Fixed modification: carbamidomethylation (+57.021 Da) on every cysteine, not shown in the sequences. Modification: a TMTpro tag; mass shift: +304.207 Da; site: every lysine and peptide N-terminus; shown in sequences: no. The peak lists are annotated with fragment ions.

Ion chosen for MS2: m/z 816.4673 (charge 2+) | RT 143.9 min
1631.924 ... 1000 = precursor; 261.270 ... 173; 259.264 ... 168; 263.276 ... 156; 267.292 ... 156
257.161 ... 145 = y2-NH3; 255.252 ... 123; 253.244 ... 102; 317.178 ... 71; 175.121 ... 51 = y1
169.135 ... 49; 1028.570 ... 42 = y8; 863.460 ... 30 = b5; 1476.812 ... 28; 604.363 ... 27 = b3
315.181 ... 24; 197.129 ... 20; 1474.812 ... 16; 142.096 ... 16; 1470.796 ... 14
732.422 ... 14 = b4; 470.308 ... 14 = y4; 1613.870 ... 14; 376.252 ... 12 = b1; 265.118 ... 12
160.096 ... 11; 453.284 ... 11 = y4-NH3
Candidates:
1. AIDQMWLPVVR: 0.90
Modified residues: only the fixed ones | Monoisotopic mass: 1630.9190 Da | Explained intensity: 54% | Bonds covered: 6 of 10 | Protein: Phosphoglycerate mutase (Pgam1, A0A8C2QCM0) | Termini: one end was not made by the enzyme | Order not shown by the fragments: I2-D3, W6-L7, P8-V10

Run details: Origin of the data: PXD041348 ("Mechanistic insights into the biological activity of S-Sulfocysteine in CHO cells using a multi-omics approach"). The sample analysed here came from Cricetulus griseus. The sample: run type: fraction series; strain: CHO-K1 GS; material: cells; extract: tryptic peptides, high pH reversed-phase fraction; fraction: fraction 4. The proteins underwent trypsin digestion. The mass spectrometer was timsTOF Pro.